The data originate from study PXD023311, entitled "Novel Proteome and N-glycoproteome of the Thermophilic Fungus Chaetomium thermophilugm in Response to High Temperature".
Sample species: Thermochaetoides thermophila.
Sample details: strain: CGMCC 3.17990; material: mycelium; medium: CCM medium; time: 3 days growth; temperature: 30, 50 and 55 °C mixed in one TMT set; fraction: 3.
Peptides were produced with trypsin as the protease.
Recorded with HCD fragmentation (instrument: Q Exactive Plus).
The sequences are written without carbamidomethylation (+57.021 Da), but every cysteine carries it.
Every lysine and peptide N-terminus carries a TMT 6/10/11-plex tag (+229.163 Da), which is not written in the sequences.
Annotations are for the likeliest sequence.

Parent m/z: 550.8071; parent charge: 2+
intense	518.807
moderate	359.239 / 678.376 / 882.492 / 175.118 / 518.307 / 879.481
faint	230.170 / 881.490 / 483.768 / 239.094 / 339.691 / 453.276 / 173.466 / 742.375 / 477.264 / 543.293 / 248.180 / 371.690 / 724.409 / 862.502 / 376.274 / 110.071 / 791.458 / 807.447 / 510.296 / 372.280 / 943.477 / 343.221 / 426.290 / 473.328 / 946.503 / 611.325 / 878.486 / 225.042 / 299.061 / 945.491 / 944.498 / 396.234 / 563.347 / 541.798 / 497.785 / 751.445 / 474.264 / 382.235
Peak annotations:
m/z 175.118: y(1) +R
m/z 359.239: y(3) +IA
m/z 474.264: y(4) +D
m/z 611.325: y(5) +H
m/z 724.409: y(6) +L
m/z 742.375: b(4)
m/z 371.690: b(4)++
m/z 426.290: b(2)-CH4SO
m/z 563.347: b(3)-CH4SO
m/z 678.376: b(4)-CH4SO
m/z 791.458: b(5)-CH4SO
m/z 862.502: b(6)-CH4SO
m/z 518.807: p-CH4SO++
m/z 541.798: p-H2O++
m/z 110.071: imm(H)
m/z 230.170: whole tag
Match: M[Oxidation]LHDIAR
Probability: 90%
Calculated mass: 1099.6011 Da
Explained intensity: 68%
Backbone bonds with an ion: 5 of 6
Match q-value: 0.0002
Measured neutral mass: 1099.600 Da
Order not fixed by the main ion series: I5-A6